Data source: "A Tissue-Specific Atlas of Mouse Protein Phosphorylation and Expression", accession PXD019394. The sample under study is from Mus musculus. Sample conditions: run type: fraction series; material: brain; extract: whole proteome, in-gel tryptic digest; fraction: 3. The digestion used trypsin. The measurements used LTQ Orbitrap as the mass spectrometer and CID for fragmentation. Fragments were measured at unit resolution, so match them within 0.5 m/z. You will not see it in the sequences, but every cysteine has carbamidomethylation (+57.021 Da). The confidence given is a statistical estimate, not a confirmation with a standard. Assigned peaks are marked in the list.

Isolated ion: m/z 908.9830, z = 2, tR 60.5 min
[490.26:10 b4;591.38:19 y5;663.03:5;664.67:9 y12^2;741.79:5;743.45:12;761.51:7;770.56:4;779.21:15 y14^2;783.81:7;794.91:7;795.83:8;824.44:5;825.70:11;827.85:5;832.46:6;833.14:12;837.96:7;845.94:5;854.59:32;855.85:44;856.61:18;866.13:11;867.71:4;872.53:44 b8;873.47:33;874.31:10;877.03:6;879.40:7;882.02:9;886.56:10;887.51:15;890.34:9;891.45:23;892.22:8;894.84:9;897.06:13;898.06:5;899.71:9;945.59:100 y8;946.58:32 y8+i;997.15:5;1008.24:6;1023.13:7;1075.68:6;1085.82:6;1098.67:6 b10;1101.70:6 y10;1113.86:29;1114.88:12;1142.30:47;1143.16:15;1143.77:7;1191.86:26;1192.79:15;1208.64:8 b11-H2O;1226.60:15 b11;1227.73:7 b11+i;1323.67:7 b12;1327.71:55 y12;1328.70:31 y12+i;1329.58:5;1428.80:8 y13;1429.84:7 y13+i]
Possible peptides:
* IFQTPEGVPEQPSFLK	0.99
Modified residues: none; Chemical formula: C85H129N19O25; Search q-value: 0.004; Protein match: Neural cell adhesion molecule L1-like protein (Chl1, P70232); Position in protein: 908-923; Species: Mus musculus; Order taken from the database: I1-F2, P5-E6, G7-V8, P9-E10, S13-K16